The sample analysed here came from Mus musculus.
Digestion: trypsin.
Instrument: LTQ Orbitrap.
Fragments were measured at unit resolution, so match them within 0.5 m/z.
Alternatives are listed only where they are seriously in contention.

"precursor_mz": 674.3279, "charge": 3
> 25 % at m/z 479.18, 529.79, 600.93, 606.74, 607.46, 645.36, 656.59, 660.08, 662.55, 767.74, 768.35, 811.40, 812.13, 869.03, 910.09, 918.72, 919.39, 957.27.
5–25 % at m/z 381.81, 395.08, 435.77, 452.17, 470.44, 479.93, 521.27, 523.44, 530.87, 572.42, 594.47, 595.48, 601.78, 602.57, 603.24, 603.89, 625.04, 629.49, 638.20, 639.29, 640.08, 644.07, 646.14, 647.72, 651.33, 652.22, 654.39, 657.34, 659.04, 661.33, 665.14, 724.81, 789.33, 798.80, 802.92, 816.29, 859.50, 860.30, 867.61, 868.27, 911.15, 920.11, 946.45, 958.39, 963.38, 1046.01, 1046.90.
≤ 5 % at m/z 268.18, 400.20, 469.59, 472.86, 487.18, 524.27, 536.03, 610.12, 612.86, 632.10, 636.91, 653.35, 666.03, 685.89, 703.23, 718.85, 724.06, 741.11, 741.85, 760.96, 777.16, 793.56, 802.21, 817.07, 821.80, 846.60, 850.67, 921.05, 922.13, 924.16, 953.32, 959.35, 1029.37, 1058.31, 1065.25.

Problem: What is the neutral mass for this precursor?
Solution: Neutral mass = 3 × (m/z − 1.00728) = 2019.962 Da.

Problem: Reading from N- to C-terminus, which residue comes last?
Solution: Residue: arginine (R).

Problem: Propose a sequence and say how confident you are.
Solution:
1. SPTNSSEIFTPAHEENVR[Label:13C(6)] [99%]

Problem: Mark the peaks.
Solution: 395.08 y6^2; 400.20 b4; 479.18 y8^2; 487.18 b5; 529.79 y9^2; 645.36 y17^3; 652.22 y5; 653.35 y5 13C; 660.08 y11^2; 703.23 b7; 724.81 y12^2; 767.74 y13^2; 789.33 y6; 811.40 y14^2; 816.29 b8; 859.50 y15-H2O^2; 860.30 y7; 868.27 y15^2; 919.39 y16^2; 957.27 y8; 958.39 y8 13C; 963.38 b9

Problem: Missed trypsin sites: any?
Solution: Count: 0.

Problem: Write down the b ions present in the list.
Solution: b4, b5, b7, b8 and b9.

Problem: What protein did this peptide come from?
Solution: Mapk-regulated corepressor-interacting protein 1 (Mcrip1, Q3UGS4), residues 21 to 38.